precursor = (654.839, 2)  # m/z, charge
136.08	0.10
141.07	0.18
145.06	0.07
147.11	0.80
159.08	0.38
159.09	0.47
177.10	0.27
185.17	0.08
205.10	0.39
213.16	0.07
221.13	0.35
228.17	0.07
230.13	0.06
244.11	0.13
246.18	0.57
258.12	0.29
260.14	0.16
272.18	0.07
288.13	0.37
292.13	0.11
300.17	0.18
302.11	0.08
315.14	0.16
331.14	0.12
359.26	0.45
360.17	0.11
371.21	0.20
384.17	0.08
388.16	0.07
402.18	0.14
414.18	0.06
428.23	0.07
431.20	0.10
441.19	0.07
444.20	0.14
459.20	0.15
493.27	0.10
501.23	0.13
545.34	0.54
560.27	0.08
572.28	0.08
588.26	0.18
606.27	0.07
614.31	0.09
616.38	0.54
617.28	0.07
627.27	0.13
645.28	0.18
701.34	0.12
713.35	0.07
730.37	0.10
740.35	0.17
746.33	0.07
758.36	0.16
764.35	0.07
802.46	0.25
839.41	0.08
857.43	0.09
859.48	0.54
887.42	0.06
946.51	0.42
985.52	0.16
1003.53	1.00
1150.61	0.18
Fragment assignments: y1 = 147.11, y2 = 246.18, y3 = 359.26, y4 = 545.34, y5 = 616.38, y6 = 802.46, y7 = 859.48, y8 = 946.51, y9 = 1003.53, y10 = 1150.61, b2 = 159.08, y2-H2O = 228.17, y9-H2O = 985.52, y9-H2O^2 = 493.27, b2-H2O = 141.07, b3-H2O = 288.13, b8-H2O = 746.33, internal GS = 145.06, internal FG-CO = 177.10, internal LV-CO = 185.17, internal FG = 205.10, internal LV = 213.16, internal WA-CO = 230.13, internal GW = 244.11, internal WA = 258.12, internal WL-CO = 272.18, internal FGS = 292.13, internal WL = 300.17, internal GWA = 315.14, internal SGW = 331.14, internal AWL = 371.21, internal GSGW = 388.16, internal SGWA = 402.18, internal WAW = 444.20, internal GWAW = 501.23, imm. W = 159.09
Best hit: GTFGSGWAWLVK
ID confidence: firm, 99%
Theoretical neutral mass: 1307.6663 Da
Cleavages seen: 10 of 11
From protein: Superoxide dismutase (sodB, Q1LR01)
Residues: 117-128
Protein's organism: Cupriavidus metallidurans
Residues whose order the peaks leave open: G1-T2

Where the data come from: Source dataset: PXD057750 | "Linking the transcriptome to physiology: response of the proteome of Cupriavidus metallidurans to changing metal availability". Sample species: Cupriavidus metallidurans CH34. Recorded for this sample: medium: Tris-buffered mineral salt medium with sodium gluconate. Digestion: trypsin. The instrument was Orbitrap Exploris 480, and the fragmentation method was HCD.